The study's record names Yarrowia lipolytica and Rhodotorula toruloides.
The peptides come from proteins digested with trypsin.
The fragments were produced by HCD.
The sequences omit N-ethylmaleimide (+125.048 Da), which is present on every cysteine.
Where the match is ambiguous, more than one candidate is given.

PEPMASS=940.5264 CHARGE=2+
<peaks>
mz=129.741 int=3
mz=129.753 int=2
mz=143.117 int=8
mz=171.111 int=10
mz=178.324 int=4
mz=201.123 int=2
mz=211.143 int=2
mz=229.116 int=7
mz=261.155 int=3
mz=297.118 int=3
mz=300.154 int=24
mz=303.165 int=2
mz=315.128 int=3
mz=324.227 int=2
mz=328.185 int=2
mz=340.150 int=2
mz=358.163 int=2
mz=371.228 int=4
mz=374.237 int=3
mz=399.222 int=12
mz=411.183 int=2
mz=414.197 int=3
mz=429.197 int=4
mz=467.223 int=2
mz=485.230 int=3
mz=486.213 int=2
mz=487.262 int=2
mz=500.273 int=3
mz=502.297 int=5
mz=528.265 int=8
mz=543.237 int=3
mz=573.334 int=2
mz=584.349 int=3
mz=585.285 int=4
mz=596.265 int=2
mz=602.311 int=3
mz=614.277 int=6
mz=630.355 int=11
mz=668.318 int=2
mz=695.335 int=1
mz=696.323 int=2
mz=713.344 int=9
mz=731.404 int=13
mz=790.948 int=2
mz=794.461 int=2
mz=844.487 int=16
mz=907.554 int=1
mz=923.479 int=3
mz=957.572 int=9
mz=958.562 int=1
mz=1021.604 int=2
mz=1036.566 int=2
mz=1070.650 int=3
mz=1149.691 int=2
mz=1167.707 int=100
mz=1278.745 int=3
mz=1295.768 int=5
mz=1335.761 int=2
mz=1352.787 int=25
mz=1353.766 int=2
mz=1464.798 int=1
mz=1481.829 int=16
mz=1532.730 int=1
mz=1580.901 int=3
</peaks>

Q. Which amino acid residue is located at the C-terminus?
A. K (lysine).

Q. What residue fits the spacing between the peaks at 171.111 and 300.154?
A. The difference is 129.043, which corresponds to glutamine (Q) with deamidation, residue mass 129.043.

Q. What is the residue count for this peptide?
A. Residues: 19.

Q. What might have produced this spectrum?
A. AVQ(+0.98)VEGQPIILTGAGALNK - very strong, 99%

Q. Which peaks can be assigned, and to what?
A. 1167.707 y12; 1352.787 y14; 300.154 b3; 844.487 y9; 1481.829 y15; 731.404 y8; 399.222 b4; 630.355 y7; 171.111 b2; 713.344 b7; 957.572 y10; 528.265 b5; 143.117 a2; 229.116 internal-VQ(+0.98); 1295.768 y13; 502.297 y5; 371.228 a4; 585.285 b6; 1070.650 y11; 1580.901 y16; 297.118 internal-EGQ-H2O; 374.237 y3; 261.155 y2; 315.128 internal-EGQ; 414.197 internal-VEGQ; 584.349 y12 2+; 923.479 b9; 1278.745 y13-NH3; 500.273 a5; 1149.691 y12-H2O; 696.323 b7-NH3; 1335.761 y14-NH3; 201.123 internal-VQ(+0.98)-CO; 1036.566 b10; 328.185 internal-VQ(+0.98)V; 211.143 internal-PI; 573.334 y6; 790.948 y16 2+; 324.227 internal-PII; 1464.798 y15-NH3; 695.335 b7-H2O

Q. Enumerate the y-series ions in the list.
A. y2, y3, y5, y6, y7, y8, y9, y10, y11, y12, y13, y14, y15 and y16.

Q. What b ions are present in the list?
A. b2, b3, b4, b5, b6, b7, b9 and b10.